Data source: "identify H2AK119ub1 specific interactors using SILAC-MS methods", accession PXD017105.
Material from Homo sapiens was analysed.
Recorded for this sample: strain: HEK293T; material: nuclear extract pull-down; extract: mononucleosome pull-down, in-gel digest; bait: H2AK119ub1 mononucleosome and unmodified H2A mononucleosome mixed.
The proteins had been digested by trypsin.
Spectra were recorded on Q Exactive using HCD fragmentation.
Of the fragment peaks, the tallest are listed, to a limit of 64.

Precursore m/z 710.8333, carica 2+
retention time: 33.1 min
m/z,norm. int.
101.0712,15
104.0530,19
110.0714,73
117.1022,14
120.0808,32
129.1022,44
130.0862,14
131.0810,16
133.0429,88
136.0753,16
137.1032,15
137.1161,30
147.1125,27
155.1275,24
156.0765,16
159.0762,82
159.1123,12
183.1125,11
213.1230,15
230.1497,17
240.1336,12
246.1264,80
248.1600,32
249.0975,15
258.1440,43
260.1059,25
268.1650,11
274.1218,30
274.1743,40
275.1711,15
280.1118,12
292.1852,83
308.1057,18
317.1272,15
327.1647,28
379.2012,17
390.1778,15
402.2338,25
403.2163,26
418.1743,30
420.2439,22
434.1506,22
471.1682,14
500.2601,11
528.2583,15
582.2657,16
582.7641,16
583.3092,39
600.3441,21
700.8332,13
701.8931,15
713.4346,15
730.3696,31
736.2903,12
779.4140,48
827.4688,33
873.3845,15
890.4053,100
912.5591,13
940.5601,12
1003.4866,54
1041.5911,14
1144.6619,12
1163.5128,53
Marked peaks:
155.1275: y1 +K[Label:13C(6)15N(2)]
292.1852: y2 +H
420.2439: y3 +Q
583.3092: y4 +Y
730.3696: y5 +F
890.4053: y6 +C[Carbamidomethyl]
1003.4866: y7 +I
1163.5128: y8 +C[Carbamidomethyl]
582.2657: y8^2+
159.0762: b2 +TG
258.1440: b3 +V
418.1743: b4 +C[Carbamidomethyl]
137.1161: y1-H2O
274.1743: y2-H2O
402.2338: y3-H2O
403.2163: y3-NH3
873.3845: y6-NH3
240.1336: b3-H2O
131.0810: a2
230.1497: a3
390.1778: a4
246.1264: C[Carbamidomethyl]I-CO internal
260.1059: VC[Carbamidomethyl] internal
274.1218: C[Carbamidomethyl]I internal
280.1118: C[Carbamidomethyl]F-CO internal
308.1057: C[Carbamidomethyl]F internal
317.1272: GVC[Carbamidomethyl] internal
434.1506: C[Carbamidomethyl]IC[Carbamidomethyl] internal
471.1682: C[Carbamidomethyl]FY internal
101.0712: imm. Q
110.0714: imm. H
120.0808: imm. F
133.0429: imm. C(cam)
136.0753: imm. Y
582.7641: y8^2+ 13C
Ranking:
1. TGVC[Carbamidomethyl]IC[Carbamidomethyl]FYQHK[Label:13C(6)15N(2)] 99%
Modified residues: carbamidomethylation on C4, carbamidomethylation on C6 and a heavy SILAC label on K11
Monoisotopic mass: 1419.6519 Da
Precursor mass error: +0.1 ppm
Backbone bonds with an ion: 9 of 10
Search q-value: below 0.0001
Precursor neutral mass: 1419.652 Da